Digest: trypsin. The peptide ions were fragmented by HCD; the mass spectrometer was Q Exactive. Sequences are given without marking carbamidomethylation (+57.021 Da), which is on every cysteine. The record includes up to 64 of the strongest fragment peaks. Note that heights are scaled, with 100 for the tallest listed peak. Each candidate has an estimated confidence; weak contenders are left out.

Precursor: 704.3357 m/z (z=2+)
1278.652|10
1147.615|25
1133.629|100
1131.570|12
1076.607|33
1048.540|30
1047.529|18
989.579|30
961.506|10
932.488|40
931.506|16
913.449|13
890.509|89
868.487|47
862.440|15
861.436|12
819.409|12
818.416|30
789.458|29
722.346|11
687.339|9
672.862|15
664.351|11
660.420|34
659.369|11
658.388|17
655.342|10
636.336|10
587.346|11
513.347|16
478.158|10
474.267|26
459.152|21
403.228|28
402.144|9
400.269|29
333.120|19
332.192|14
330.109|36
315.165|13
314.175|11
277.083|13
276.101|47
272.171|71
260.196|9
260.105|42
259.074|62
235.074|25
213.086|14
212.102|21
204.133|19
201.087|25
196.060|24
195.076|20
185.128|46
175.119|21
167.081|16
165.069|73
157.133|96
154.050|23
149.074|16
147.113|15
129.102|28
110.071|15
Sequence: EM[Oxidation]AELCALAAQGK
P(correct): 0.99
Other contenders: none
Elemental formula: C57H98N16O21S2
Error: +2.5 ppm
Backbone bonds with an ion: 10 of 12
Stretches of unproven order: E1-M2, A3-E4
Matched peaks: 147.113 y1; 204.133 y2; 332.192 y3; 403.228 y4; 474.267 y5; 587.346 y6; 658.388 y7; 818.416 y8; 931.506 y9; 1131.570 y11; 277.083 b2; 129.102 y1-H2O; 315.165 y3-NH3; 213.086 b2-CH4SO; 259.074 b2-H2O; 330.109 b3-H2O; 459.152 b4-H2O